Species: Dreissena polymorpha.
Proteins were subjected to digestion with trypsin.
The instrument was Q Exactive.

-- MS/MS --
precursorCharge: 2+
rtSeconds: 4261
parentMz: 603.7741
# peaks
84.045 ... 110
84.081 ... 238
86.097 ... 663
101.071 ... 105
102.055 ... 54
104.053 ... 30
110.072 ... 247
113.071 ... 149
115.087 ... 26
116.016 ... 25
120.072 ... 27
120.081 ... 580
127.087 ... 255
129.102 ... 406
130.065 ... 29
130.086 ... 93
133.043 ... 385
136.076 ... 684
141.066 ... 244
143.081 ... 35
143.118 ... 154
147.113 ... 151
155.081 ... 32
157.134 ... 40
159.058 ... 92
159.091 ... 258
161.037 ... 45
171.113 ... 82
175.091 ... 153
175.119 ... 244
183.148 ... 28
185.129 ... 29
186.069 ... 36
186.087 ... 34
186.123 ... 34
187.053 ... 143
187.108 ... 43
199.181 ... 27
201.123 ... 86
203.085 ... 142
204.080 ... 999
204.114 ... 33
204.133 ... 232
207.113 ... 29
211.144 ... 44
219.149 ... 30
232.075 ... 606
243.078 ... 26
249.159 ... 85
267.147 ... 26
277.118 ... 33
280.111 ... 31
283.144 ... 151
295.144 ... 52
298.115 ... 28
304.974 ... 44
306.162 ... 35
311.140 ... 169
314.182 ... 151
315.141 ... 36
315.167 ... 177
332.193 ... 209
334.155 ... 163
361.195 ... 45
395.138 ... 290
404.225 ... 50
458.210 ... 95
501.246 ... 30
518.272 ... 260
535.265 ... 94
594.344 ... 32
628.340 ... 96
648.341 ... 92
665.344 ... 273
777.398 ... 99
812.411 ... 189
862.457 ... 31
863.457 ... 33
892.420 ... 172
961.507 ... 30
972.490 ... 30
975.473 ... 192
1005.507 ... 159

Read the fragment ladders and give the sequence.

With a charge of 2+, the precursor at m/z 603.7741 amounts to 1205.534 Da as a neutral molecule.

y ions read from the C-terminal end; the starting point is water plus a proton (19.018):
y1 147.113: +128.095 = K
y2 204.133: +57.020 = G
y3 332.193: +128.060 = Q
y4 518.272: +186.079 = W
y5 665.344: +147.072 = F
y6 812.411: +147.067 = F
y7 975.473: +163.062 = Y
Last y ion to whole peptide (MH+): 231.07 = a gap, perhaps A + C(+57.02)

b fragments, read from the N-terminus, starting with one proton (1.007):
b2 232.075: +231.068 = a gap, perhaps A + C(+57.02)
b3 395.138: +163.063 = Y

Sequence with mass gaps: <231.068>YFFWQGK.

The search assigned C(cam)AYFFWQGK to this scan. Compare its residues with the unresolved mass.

231.068: C(cam)A, 231.068 by calculation
The peptide's calculated mass is 1205.533 Da.

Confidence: 0.99
Marked peaks: 204.080 a2, 136.076 imm(Y), 232.075 b2, 120.081 imm(F), 129.102 y1-H2O, 133.043 a1, 395.138 b3, 665.344 y5, 518.272 y4, 159.091 imm(W), 84.081 imm(K-NH3), 204.133 y2, 332.193 y3, 975.473 y7, 812.411 y6, 315.167 y3-NH3, 311.140 internal-YF, 334.155 internal-FW, 147.113 y1, 283.144 internal-YF-CO, 314.182 y3-H2O, 84.045 imm(Q-NH3), 101.071 imm(Q), 458.210 internal-YFF, 130.086 y1-NH3, 295.144 internal-FF, 187.108 y2-NH3, 306.162 internal-FW-CO, 186.123 y2-H2O, 186.087 internal-QG, 501.246 y4-NH3, 267.147 internal-FF-CO